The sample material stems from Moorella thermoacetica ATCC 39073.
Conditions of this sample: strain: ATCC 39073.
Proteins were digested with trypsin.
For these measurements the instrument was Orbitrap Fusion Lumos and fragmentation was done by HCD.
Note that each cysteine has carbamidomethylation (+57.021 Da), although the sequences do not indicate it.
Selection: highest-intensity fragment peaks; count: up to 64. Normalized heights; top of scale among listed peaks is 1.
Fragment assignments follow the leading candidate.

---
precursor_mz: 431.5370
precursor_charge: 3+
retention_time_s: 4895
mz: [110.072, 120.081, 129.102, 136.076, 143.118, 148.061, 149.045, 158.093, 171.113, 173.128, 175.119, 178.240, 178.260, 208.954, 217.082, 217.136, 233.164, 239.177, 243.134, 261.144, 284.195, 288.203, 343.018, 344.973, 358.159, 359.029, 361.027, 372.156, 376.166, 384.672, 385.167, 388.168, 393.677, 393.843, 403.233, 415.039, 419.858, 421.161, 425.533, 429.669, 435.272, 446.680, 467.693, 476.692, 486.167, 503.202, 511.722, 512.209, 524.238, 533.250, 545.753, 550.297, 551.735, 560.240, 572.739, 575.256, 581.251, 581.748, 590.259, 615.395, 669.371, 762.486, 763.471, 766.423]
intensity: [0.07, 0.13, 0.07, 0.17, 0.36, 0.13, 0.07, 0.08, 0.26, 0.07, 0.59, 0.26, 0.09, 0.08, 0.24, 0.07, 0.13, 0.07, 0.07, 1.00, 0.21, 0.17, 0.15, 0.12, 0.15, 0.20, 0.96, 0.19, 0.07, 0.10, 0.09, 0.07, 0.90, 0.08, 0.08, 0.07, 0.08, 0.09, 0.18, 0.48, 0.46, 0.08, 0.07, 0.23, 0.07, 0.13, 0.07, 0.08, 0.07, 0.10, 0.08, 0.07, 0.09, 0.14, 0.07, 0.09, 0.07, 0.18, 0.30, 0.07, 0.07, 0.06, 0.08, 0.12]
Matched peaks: 175.119 [y1], 288.203 [y2], 435.272 [y3], 476.692 [y7++], 533.250 [y8++], 590.259 [y9++], 393.843 [y9+++], 158.093 [y1-NH3], 467.693 [y7-H2O++], 524.238 [y8-H2O++], 581.251 [y9-H2O++], 581.748 [y9-NH3++], 425.533 [precursor-H2O+++], 120.081 [imm(F)], 136.076 [imm(Y)]
Shortlist:
- LNISYNDFIR plus a potassium ion in place of a proton (+37.956 Da), site not determined: 90%